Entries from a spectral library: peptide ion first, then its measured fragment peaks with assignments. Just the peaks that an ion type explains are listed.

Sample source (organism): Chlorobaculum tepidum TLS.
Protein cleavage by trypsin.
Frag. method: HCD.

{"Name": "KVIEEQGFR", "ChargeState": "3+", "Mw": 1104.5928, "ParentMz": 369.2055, "ms2": {"185.165": [69, "int. VI-CO"], "200.175": [84, "a(2)"], "205.097": [82, "int. GF"], "210.160": [161, "b(2)-H2O"], "211.144": [73, "b(2)-NH3"], "213.159": [48, "int. VI"], "215.139": [64, "int. IE-CO"], "228.170": [113, "b(2)"], "241.082": [127, "int. EE-H2O"], "243.134": [116, "int. IE"], "259.093": [58, "int. EE"], "305.161": [130, "y(2)-NH3"], "313.260": [129, "a(3)"], "322.187": [245, "y(2)"], "323.244": [186, "b(3)-H2O"], "324.229": [58, "b(3)-NH3"], "341.255": [231, "b(3)"], "362.181": [52, "y(3)-NH3"], "372.176": [51, "int. IEE"], "379.209": [999, "y(3)"], "442.303": [61, "a(4)"], "452.286": [66, "b(4)-H2O"], "470.297": [110, "b(4)"], "489.255": [48, "y(8)^2"], "490.241": [615, "y(4)-NH3"], "507.267": [210, "y(4)"], "581.330": [39, "b(5)-H2O"]}}
Estimated probability: 0.99

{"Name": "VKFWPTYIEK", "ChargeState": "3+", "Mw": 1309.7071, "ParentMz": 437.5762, "ms2": {"228.171": [270, "b(2)"], "258.145": [999, "y(2)-H2O"], "276.155": [888, "y(2)"], "344.161": [190, "int. PTY-H2O"], "362.171": [190, "int. PTY"], "375.239": [140, "b(3)"], "375.707": [140, "y(6)^2"], "389.239": [696, "y(3)"], "462.250": [332, "int. KFW"], "552.303": [872, "y(4)"], "561.317": [203, "b(4)"], "635.343": [208, "y(5)-H2O"], "653.352": [325, "y(5)"], "732.394": [563, "y(6)-H2O"], "750.401": [358, "y(6)"]}}
Estimated probability: 0.99